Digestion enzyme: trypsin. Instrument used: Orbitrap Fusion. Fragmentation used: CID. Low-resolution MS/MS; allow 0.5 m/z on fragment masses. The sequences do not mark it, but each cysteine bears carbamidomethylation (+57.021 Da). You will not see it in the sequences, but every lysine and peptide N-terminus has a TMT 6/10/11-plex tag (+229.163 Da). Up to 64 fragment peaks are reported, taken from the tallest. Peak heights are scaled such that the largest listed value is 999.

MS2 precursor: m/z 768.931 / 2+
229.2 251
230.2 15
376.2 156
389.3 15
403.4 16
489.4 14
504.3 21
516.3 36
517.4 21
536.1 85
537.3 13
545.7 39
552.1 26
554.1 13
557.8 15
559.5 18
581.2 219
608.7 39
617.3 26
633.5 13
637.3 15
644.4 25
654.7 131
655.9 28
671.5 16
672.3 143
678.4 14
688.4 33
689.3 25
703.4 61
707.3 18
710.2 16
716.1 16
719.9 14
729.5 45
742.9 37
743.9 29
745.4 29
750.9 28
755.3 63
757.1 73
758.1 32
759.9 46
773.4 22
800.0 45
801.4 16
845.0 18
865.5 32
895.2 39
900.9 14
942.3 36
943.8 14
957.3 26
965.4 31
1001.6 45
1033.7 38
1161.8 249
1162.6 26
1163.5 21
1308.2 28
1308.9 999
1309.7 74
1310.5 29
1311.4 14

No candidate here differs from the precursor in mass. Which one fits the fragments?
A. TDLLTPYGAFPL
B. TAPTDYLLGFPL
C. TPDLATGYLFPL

A
Matches among the b and y ions: 10 for A, 4 for B and 5 for C.

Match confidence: very strong, 99%
Assignments: 229.2 -> y2, 376.2 -> y3, 504.3 -> y5, 865.5 -> y8, 672.3 -> b4, 773.4 -> b5, 1033.7 -> b7, 1161.8 -> b9, 1308.9 -> b10, 654.7 -> b4-18, 644.4 -> a4, 655.9 -> b4-18 13C, 1309.7 -> b10 13C